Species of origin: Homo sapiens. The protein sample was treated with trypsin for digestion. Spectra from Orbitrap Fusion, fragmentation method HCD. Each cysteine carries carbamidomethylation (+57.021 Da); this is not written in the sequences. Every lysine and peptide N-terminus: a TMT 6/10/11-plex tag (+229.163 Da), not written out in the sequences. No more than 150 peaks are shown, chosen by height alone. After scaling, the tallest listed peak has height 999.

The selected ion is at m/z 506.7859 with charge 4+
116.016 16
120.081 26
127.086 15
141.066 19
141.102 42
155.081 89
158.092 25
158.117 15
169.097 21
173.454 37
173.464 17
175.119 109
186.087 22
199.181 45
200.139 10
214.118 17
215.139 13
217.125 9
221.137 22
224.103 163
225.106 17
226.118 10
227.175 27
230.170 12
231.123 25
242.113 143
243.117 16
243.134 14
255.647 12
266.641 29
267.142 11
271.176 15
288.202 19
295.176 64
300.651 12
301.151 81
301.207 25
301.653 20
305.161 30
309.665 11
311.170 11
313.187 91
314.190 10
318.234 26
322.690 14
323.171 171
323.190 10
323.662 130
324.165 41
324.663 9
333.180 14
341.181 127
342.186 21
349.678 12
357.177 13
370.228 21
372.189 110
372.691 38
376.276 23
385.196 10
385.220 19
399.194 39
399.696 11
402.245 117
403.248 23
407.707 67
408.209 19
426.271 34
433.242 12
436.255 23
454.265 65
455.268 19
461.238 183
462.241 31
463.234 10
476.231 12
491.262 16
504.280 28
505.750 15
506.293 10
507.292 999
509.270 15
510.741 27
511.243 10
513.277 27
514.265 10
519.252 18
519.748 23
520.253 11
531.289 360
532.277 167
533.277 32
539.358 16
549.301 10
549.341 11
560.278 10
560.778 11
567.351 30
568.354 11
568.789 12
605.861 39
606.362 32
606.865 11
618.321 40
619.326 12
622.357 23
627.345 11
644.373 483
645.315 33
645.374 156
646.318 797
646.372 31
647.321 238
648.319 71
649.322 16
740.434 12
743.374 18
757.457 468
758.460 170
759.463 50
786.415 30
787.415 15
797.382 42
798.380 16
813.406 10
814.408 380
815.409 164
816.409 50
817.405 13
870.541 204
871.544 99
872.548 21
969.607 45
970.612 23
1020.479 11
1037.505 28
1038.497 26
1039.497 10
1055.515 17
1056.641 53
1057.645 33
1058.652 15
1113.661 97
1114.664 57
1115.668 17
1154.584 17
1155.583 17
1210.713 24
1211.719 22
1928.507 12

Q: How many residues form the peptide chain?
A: The peptide is 17 residues long.

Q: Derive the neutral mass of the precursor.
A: The expression (m/z − 1.00728) × 4 evaluates to 2023.114 Da.

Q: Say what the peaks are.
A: 175.119 y1 +R; 288.202 y2 +L; 402.245 y3 +N; 531.289 y4 +E; 644.373 y5 +L; 322.690 y5(2+); 757.457 y6 +L; 870.541 y7 +I; 969.607 y8 +V; 1056.641 y9 +S; 1113.661 y10 +G; 1210.713 y11 +P; 605.861 y11(2+); 301.207 b1 +A; 461.238 b2 +C; 532.277 b3 +A; 646.318 b4 +N; 743.374 b5 +P; 814.408 b6 +A; 1055.515 b9 +PGS; 1154.584 b10 +V; 158.092 y1-NH3; 271.176 y2-NH3; 385.220 y3-NH3; 513.277 y4-H2O; 627.345 y5-NH3; 740.434 y6-NH3; 370.228 y6-H2O(2+); 514.265 b3-H2O; 797.382 b6-NH3; 1037.505 b9-H2O; 433.242 a2; 504.280 a3; 618.321 a4; 786.415 a6; 127.086 internal PG-CO; 141.102 internal PA-CO; 155.081 internal PG; 169.097 internal PA; 186.087 internal AN; 199.181 internal IL-CO; 215.139 internal LE-CO; 224.103 internal PGS-H2O; 226.118 internal APG; 227.175 internal IL; 242.113 internal PGS; 243.134 internal LE; 323.171 internal PAPG; 341.181 internal PGSV; 357.177 internal LEN; 454.265 internal PGSVI; 509.270 internal PAPGSV; 567.351 internal PGSVIL; 230.170 cleaved tag; 225.106 internal PGS-H2O iso1; 243.117 internal PGS iso1; 323.190 y5(2+) iso1; 342.186 internal PGSV iso1; 403.248 y3 iso1; 455.268 internal PGSVI iso1; 462.241 b2 iso1; 533.277 b3 iso1; 568.354 internal PGSVIL iso1; 606.362 y11(2+) iso1; 606.865 y11(2+) iso2; 619.326 a4 iso1; 645.374 y5 iso1; 646.372 y5 iso2; 647.321 b4 iso1; 648.319 b4 iso2; 649.322 b4 iso3; 758.460 y6 iso1; 759.463 y6 iso2; 787.415 a6 iso1; 798.380 b6-NH3 iso1; 815.409 b6 iso1; 816.409 b6 iso2; 817.405 b6 iso3; 871.544 y7 iso1; 872.548 y7 iso2; 970.612 y8 iso1; 1057.645 y9 iso1; 1058.652 y9 iso2; 1114.664 y10 iso1; 1115.668 y10 iso2; 1155.583 b10 iso1; 1211.719 y11 iso1

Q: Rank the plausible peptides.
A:
1) ACANPAPGSVILLENLR	very strong